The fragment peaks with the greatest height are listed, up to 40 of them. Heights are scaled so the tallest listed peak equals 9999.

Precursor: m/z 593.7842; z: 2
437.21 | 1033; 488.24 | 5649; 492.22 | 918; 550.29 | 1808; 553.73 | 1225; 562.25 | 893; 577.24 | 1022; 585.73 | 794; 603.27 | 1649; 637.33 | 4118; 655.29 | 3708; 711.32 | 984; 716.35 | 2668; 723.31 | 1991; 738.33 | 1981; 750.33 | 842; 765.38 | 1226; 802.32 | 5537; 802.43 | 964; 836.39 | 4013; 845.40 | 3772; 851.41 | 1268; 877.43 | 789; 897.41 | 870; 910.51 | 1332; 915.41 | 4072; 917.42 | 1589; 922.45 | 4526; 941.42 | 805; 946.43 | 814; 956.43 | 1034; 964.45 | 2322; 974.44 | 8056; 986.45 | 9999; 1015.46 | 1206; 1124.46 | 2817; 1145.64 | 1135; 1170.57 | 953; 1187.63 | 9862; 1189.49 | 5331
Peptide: SLALM(+15.99)YESEK - highly likely
PTMs: oxidation on M5
Molecular formula: C51H83N11O19S
Calculated monoisotopic mass: 1185.5587 Da
Error: -4.1 ppm
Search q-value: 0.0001
Organism: Homo sapiens
Peak identities: 655.29 is y5, 738.33 is y6-CH4SO, 802.32 is y6, 851.41 is y7-CH4SO, 897.41 is y7-H2O, 915.41 is y7, 922.45 is y8-CH4SO, 986.45 is y8

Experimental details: The sample material stems from Homo sapiens. Sample details: material: esophageal biopsy. The sample was digested using trypsin. The mass spectrometer was timsTOF Pro 2.